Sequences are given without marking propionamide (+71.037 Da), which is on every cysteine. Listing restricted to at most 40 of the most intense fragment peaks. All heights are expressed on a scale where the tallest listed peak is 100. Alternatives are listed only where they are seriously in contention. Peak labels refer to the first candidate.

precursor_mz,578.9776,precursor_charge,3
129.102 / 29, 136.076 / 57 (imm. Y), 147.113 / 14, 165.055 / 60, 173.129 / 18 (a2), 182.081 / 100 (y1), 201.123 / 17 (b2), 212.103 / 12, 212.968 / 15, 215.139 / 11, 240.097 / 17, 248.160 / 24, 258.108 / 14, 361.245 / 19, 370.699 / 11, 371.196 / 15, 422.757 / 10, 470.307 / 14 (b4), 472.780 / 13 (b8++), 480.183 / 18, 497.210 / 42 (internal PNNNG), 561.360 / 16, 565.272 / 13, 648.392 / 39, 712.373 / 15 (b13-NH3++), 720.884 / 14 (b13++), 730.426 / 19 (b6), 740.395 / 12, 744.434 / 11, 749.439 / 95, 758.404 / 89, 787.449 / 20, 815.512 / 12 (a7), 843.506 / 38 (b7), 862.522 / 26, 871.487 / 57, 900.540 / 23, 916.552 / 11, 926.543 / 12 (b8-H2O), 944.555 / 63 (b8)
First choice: VTLRPYLTPNNNGLY - high, 99%
Modifications: none; Precursor mass error: +0.5 ppm; Matched intensity: 39%; Backbone bonds with an ion: 7 of 14; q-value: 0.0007; Protein: Aminopeptidase N (ANPEP, P79098); Protein's organism: Bos taurus; Cleavage: one end was not made by the enzyme

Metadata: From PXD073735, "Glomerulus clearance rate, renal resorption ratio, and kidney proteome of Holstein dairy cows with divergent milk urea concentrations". The sample derives from Bos taurus. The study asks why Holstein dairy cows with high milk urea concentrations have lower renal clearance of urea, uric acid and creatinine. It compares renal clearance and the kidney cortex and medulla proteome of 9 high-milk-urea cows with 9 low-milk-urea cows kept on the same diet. Sample conditions: strain: German Holstein; material: kidney cortex and medulla; medium: total mixed ration, 15% crude protein. The peptides result from digestion with trypsin. The instrument was Q Exactive HF.